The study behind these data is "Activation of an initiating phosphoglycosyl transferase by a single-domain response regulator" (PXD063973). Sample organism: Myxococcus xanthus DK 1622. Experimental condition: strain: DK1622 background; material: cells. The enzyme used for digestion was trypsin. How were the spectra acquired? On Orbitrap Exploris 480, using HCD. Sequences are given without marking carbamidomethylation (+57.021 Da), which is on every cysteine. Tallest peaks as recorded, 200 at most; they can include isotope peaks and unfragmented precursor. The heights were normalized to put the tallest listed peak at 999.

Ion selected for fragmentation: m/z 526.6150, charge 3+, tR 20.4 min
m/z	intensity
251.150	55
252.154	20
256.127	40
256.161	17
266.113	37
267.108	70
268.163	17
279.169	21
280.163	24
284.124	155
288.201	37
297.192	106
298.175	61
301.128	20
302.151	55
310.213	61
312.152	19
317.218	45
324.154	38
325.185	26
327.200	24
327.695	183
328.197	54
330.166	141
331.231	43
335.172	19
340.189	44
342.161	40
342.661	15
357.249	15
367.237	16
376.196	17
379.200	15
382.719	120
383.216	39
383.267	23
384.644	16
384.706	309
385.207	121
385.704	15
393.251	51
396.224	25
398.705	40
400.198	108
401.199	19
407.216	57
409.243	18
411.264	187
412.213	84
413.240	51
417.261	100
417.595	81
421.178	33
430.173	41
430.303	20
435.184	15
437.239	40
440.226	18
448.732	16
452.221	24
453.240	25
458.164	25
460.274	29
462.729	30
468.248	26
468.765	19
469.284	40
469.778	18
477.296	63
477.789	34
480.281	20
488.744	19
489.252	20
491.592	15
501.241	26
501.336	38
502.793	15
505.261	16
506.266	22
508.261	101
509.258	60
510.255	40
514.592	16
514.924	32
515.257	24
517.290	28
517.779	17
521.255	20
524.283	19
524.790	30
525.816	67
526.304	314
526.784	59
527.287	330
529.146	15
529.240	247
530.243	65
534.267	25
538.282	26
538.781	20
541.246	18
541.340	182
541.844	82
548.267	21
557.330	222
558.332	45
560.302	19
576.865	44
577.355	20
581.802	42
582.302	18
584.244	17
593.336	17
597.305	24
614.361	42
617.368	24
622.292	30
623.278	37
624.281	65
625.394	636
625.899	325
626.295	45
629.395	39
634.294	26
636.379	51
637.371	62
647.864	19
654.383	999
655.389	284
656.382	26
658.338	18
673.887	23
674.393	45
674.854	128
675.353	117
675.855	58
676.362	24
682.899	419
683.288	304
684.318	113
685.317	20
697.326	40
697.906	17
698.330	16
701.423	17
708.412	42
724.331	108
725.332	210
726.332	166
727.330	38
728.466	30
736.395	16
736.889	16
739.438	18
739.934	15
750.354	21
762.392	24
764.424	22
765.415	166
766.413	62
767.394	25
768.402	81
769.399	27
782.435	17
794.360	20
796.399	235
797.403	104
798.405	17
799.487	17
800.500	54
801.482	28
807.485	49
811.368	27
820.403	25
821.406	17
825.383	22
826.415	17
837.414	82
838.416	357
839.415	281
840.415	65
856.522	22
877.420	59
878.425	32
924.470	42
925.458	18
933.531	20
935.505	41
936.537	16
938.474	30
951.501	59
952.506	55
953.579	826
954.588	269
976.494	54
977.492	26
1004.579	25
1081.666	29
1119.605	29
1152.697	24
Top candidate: VYHEPGIQPPELAK [0.99]
Modifications: none; Formula: C73H112N18O21; Mass error: -1.1 ppm; Protein: Signal recognition particle protein (ffh, Q1D2W0); Protein positions: 169-182; Neutral mass: 1576.823 Da; Cleavage: one end was not made by the enzyme; Residues whose order the peaks leave open: V1-H3, L12-K14
Peak labels: 266.113 is internal EPG-H2O; 268.163 is internal PGI; 279.169 is y5 2+; 284.124 is internal EPG; 324.154 is internal PPE; 327.695 is y6 2+; 328.197 is y6 2+ iso1; 331.231 is y3; 340.189 is internal PEL; 342.161 is b6 2+; 342.661 is b6 2+ iso1; 382.719 is y7-H2O 2+; 396.224 is internal PGIQ; 398.705 is b7 2+; 400.198 is b3; 401.199 is b3 iso1; 430.173 is internal YHE; 437.239 is internal PPEL; 460.274 is y4; 462.729 is b8 2+; 529.240 is b4; 530.243 is b4 iso1; 557.330 is y5; 558.332 is y5 iso1; 626.295 is b5; 654.383 is y6; 655.389 is y6 iso1; 764.424 is y7-H2O; 765.415 is y7-NH3; 766.413 is y7-NH3 iso1; 768.402 is a7; 769.399 is a7 iso1; 782.435 is y7; 796.399 is b7; 797.403 is b7 iso1; 798.405 is b7 iso2